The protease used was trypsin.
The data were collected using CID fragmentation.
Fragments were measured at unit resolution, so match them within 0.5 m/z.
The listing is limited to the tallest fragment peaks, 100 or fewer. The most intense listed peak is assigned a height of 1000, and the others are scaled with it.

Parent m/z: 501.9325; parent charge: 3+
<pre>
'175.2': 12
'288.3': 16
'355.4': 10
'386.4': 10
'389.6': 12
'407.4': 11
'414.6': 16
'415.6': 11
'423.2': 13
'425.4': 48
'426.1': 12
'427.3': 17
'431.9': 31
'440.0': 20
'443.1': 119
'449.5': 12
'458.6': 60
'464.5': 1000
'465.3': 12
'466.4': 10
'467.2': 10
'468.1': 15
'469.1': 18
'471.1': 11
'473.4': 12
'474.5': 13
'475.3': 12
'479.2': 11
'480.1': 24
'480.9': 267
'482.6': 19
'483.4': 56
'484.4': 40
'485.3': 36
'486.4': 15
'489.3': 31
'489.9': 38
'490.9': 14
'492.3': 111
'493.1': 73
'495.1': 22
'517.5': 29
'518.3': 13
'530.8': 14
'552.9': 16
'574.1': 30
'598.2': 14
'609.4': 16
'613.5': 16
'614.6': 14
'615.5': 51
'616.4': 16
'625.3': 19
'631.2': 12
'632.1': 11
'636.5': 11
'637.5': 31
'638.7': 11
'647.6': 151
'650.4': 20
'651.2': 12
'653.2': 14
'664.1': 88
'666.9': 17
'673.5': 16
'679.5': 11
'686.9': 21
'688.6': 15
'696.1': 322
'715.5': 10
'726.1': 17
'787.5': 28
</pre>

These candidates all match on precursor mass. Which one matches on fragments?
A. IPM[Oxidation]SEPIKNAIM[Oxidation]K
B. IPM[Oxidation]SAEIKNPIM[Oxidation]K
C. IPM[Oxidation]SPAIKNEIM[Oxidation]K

The peptide is IPM[Oxidation]SPAIKNEIM[Oxidation]K (C). b and y ions matched to peaks: 6 for A, 6 for B and 11 for C.

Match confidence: fairly high
Interpreted peaks: {"464.5": "y12+++", "574.1": "y10++", "647.6": "y11++", "650.4": "y5", "686.9": "y12-H2O++", "696.1": "y12++"}